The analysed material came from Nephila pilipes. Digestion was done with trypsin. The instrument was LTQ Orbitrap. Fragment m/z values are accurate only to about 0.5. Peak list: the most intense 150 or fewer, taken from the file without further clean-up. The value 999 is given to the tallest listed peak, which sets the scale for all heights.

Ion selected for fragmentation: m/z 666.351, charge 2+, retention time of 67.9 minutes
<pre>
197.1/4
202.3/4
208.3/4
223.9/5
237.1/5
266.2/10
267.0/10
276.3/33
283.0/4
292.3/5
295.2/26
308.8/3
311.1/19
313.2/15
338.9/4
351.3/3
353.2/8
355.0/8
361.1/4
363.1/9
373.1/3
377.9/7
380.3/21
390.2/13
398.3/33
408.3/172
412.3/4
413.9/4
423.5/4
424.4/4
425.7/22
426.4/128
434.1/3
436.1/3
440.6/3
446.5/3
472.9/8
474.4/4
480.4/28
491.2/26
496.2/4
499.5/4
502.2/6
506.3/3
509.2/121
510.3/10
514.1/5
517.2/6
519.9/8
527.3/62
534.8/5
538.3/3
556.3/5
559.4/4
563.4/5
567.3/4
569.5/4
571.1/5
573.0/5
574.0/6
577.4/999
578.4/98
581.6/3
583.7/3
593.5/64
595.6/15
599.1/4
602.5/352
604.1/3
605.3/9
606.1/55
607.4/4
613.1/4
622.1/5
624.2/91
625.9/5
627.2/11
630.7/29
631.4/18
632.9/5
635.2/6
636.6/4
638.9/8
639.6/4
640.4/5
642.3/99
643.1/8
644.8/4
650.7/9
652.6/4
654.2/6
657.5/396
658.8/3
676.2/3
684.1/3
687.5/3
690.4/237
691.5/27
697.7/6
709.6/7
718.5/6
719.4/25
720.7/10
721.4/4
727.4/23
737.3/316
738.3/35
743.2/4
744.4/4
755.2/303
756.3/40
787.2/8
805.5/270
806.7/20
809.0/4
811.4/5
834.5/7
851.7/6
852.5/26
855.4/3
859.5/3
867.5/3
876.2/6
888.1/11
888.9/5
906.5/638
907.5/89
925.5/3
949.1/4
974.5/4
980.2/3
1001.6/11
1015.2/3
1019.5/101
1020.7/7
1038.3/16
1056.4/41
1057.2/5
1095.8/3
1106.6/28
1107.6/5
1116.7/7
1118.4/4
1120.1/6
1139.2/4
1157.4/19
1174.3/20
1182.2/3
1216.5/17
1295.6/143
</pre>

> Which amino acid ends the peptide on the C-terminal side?
Arginine, written R.

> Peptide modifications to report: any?
No modifications to list.

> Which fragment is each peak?
276.3 y2 +TR; 480.4 y4 +GF; 577.4 y5 +P; 690.4 y6 +I; 805.5 y7 +D; 906.5 y8 +T; 1019.5 y9 +L; 1106.6 y10 +S; 602.5 y11++ +P; 630.7 y12++ +G; 426.4 b5; 527.3 b6 +T; 642.3 b7 +D; 755.2 b8 +I; 852.5 b9 +P; 1056.4 b11 +GF; 295.2 b4-H2O; 408.3 b5-H2O; 509.2 b6-H2O; 624.2 b7-H2O; 737.3 b8-H2O; 398.3 a5; 727.4 a8; 657.5 precursor-H2O++; 510.3 b6-H2O 13C; 578.4 y5 13C; 643.1 b7 13C; 691.5 y6 13C; 738.3 b8-H2O 13C; 756.3 b8 13C; 806.7 y7 13C; 907.5 y8 13C; 1020.7 y9 13C; 1107.6 y10 13C

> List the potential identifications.
AGPSLTDIPGFTR, 99%